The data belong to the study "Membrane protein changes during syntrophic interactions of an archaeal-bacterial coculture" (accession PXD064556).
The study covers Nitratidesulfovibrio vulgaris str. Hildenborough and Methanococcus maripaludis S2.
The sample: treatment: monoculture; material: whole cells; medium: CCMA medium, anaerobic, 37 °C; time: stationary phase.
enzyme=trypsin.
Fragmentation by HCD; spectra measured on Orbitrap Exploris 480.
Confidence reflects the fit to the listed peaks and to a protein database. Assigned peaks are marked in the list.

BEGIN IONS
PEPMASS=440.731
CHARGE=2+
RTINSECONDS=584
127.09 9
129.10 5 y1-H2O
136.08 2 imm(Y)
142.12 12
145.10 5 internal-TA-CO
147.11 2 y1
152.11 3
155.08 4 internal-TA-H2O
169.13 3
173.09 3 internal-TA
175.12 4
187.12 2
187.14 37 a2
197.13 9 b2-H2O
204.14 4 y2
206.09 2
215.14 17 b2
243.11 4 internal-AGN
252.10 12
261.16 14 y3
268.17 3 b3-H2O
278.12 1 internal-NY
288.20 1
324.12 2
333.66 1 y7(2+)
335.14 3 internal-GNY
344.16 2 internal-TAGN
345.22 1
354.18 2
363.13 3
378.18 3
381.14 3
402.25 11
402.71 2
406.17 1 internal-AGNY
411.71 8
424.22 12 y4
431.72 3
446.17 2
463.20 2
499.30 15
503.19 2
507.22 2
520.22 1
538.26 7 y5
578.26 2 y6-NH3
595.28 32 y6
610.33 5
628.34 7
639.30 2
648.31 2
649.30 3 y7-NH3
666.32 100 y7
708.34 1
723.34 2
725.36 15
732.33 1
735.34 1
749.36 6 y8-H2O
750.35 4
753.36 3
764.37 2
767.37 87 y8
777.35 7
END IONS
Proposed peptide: ITAGNYGGK
Reliability: 99%
Modifications: none
Elemental formula: C38H61N11O13
Backbone bonds with an ion: 8 of 8
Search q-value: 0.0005
Order not shown by the fragments: none